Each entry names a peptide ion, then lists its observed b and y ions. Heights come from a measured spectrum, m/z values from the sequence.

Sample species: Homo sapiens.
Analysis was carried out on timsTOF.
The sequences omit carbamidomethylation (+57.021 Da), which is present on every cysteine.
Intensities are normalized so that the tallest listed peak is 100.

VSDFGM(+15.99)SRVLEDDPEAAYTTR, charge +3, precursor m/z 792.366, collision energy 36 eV
```text
676.81; I=49 = b12++
690.82; I=64 = y12++
734.32; I=76 = b13++
740.35; I=100 = y13++
782.85; I=49 = b14++
995.46; I=59 = b9
1037.48; I=54 = y18++
1094.99; I=89 = y19++
1138.50; I=86 = y10
1138.51; I=61 = y20++
1380.63; I=56 = y12
```

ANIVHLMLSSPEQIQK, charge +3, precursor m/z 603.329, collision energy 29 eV
```text
299.17; I=14 = b3
371.71; I=48 = y6++
390.22; I=100 = b7++
398.24; I=43 = b4
415.22; I=19 = y7++
515.28; I=61 = y9++
516.31; I=17 = y4
533.79; I=50 = b10++
535.30; I=28 = b5
582.32; I=39 = b11++
637.34; I=16 = y11++
645.36; I=42 = y5
648.38; I=29 = b6
705.87; I=36 = y12++
742.41; I=68 = y6
755.41; I=36 = y13++
779.42; I=41 = b7
811.95; I=27 = y14++
829.44; I=35 = y7
831.44; I=19 = b15++
892.51; I=24 = b8
916.47; I=62 = y8
979.54; I=19 = b9
1029.56; I=10 = y9
1066.57; I=20 = b10
1160.60; I=33 = y10
```

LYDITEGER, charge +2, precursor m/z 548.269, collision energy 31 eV
```text
304.16; I=27 = y2
361.18; I=54 = y3
392.18; I=27 = b3
490.23; I=44 = y4
591.27; I=76 = y5
606.31; I=20 = b5
704.36; I=34 = y6
819.38; I=100 = y7
982.45; I=18 = y8
```

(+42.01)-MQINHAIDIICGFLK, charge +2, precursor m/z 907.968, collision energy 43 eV
```text
624.32; I=100 = y5
666.30; I=64 = b5
737.40; I=59 = y6
850.42; I=35 = b7
850.49; I=74 = y7
965.45; I=57 = b8
965.51; I=76 = y8
1078.54; I=30 = b9
1078.60; I=53 = y9
```

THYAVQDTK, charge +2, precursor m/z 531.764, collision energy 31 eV
```text
239.11; I=42 = b2
248.16; I=36 = y2
363.19; I=21 = y3
402.18; I=24 = b3
473.21; I=39 = b4
491.25; I=35 = y4
572.28; I=12 = b5
590.31; I=29 = y5
661.35; I=84 = y6
700.34; I=19 = b6
815.37; I=15 = b7
824.41; I=100 = y7
916.42; I=26 = b8
```

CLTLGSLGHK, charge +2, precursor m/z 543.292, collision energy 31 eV
```text
274.12; I=100 = b2
341.19; I=19 = y3
375.17; I=53 = b3
454.28; I=33 = y4
541.31; I=43 = y5
598.33; I=43 = y6
711.41; I=33 = y7
812.46; I=54 = y8
925.55; I=71 = y9
```

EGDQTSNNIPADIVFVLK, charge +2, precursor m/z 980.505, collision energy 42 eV
```text
359.27; I=79 = y3
430.16; I=46 = b4
506.33; I=98 = y4
531.20; I=100 = b5
605.40; I=39 = y5
618.24; I=73 = b6
718.49; I=30 = y6
833.51; I=43 = y7
959.41; I=37 = b9
1001.60; I=75 = y9
1114.69; I=30 = y10
1228.73; I=86 = y11
```

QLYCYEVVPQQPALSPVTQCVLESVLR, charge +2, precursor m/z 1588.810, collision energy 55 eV
```text
387.27; I=90 = y3
405.21; I=100 = b3
603.35; I=57 = y5
728.31; I=24 = b5
857.35; I=39 = b6
956.42; I=55 = b7
1055.49; I=86 = b8
1204.64; I=78 = y10
```

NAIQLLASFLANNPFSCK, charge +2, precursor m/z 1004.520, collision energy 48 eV
```text
427.23; I=100 = b4
540.31; I=87 = b5
638.30; I=56 = y5
653.40; I=61 = b6
724.44; I=64 = b7
811.47; I=35 = b8
937.42; I=39 = y8
1284.60; I=25 = y11
1355.64; I=30 = y12
1468.73; I=27 = y13
```

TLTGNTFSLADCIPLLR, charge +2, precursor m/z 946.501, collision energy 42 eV
```text
288.20; I=15 = y2
316.19; I=11 = b3
373.21; I=7 = b4
401.29; I=17 = y3
487.25; I=17 = b5
498.34; I=100 = y4
588.30; I=14 = b6
611.42; I=7 = y5
735.37; I=8 = b7
771.45; I=11 = y6
822.40; I=13 = b8
886.48; I=14 = y7
935.48; I=18 = b9
957.52; I=25 = y8
1006.52; I=14 = b10
1070.60; I=27 = y9
1121.55; I=12 = b11
1157.63; I=17 = y10
1281.58; I=16 = b12
1304.70; I=8 = y11
1394.66; I=7 = b13
1405.75; I=8 = y12
1519.79; I=7 = y13
1576.82; I=16 = y14
1604.80; I=5 = b15
```